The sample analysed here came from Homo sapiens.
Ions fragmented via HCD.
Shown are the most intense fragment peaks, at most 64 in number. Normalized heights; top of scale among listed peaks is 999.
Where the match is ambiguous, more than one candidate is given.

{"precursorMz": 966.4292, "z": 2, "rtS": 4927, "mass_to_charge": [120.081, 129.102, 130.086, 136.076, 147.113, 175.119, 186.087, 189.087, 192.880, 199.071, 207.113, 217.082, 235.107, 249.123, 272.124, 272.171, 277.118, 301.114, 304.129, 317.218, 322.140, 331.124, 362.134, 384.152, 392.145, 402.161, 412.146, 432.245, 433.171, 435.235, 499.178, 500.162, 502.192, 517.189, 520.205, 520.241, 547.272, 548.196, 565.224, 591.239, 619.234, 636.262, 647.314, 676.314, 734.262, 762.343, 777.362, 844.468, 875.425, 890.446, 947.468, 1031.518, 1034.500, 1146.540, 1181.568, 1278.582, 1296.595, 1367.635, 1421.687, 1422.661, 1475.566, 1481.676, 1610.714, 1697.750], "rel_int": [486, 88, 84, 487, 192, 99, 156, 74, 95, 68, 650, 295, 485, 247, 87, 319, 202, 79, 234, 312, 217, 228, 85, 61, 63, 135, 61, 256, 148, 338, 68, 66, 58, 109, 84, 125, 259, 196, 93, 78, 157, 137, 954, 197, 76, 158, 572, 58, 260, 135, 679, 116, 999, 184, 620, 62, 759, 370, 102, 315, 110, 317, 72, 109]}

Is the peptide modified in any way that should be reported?
Yes. Modification list: deamidation on N15.

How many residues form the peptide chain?
Residue count: 18.

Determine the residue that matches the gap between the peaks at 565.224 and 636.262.
The difference is 71.038, which corresponds to alanine (A), residue mass 71.037.

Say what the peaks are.
ion	m/z
imm. F	120.08
y1-H2O	129.10
y1-NH3	130.09
imm. Y	136.08
y1	147.11
NA internal	186.09
SE-CO internal	189.09
SE-H2O internal	199.07
a2	207.11
SE internal	217.08
b2	235.11
NAD internal	301.11
b3-H2O	304.13
y3	317.22
b3	322.14
SEN internal	331.12
SENA internal	402.16
y4	432.25
b4-H2O	433.17
y5	547.27
b5-NH3	548.20
b5	565.22
b6-NH3	619.23
b6	636.26
y6	676.31
b7-NH3	734.26
y7	777.36
y8	890.45
y9	947.47
y10	1034.50
y11	1181.57
y12-H2O	1278.58
y12	1296.60
y13	1367.64
y14	1481.68
y15	1610.71
y16	1697.75

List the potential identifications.
AYSENADFSGLTEDN[Deamidated]GLK (99%)

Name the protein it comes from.
Thyroxine-binding globulin (SERPINA7, P05543), residues 328 to 345.

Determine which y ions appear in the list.
y1, y3, y4, y5, y6, y7, y8, y9, y10, y11, y12, y13, y14, y15 and y16.

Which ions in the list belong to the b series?
b2, b3, b5 and b6.

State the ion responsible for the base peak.
That's y10 at m/z 1034.500, in other words the last 10 residues (SGLTEDNGLK), charge 1+.